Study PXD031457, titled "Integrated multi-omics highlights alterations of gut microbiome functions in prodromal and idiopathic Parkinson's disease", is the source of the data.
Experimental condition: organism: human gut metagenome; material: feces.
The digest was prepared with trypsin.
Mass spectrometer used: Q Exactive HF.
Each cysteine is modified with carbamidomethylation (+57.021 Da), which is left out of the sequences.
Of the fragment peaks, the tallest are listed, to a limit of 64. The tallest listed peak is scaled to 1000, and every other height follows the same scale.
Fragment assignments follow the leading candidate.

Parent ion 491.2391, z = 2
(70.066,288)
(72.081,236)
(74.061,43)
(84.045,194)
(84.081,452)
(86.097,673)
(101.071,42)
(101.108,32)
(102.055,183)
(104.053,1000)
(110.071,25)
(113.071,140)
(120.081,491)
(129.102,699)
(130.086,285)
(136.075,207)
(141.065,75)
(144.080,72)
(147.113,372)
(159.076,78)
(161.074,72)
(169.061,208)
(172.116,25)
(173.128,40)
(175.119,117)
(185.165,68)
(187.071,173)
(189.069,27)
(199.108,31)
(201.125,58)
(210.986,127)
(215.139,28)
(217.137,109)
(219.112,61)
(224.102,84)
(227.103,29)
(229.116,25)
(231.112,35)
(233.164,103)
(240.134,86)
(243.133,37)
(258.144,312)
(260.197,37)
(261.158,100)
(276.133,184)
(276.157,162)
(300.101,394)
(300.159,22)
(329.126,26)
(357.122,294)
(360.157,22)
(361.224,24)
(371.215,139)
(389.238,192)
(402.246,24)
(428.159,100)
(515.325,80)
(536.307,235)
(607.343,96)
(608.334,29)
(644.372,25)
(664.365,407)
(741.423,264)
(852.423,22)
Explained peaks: {"y_1+": 147.11, "y_2+": 276.16, "y_3+": 389.24, "y_4+": 536.31, "y_5+": 607.34, "y_6+": 664.37, "y_8+": 852.42, "b_2+": 187.07, "y_1-H2O+": 129.10, "y_1-NH3+": 130.09, "y_2-H2O+": 258.14, "b_2-H2O+": 169.06, "b_3-H2O+": 300.10, "b_4-H2O+": 357.12, "b_5-H2O+": 428.16, "a_1+": 102.06, "a_2+": 159.08, "internal-GM-CO": 161.07, "internal-GM": 189.07, "internal-LE-CO": 215.14, "internal-AF": 219.11, "internal-FL-CO": 233.16, "internal-LE": 243.13, "internal-FL": 261.16, "internal-GAF": 276.13, "immonium E-H2O": 84.05, "immonium K-NH3": 84.08, "immonium L/I": 86.10, "immonium K": 101.11, "immonium M": 104.05, "immonium F": 120.08}
Assignment: EGMGAFLEK
Confidence: high, 99%
Elemental formula: C43H68N10O14S; Mass error: -0.1 ppm; Matched intensity: 74%; Neutral mass: 980.464 Da; Residues the ladder does not order: none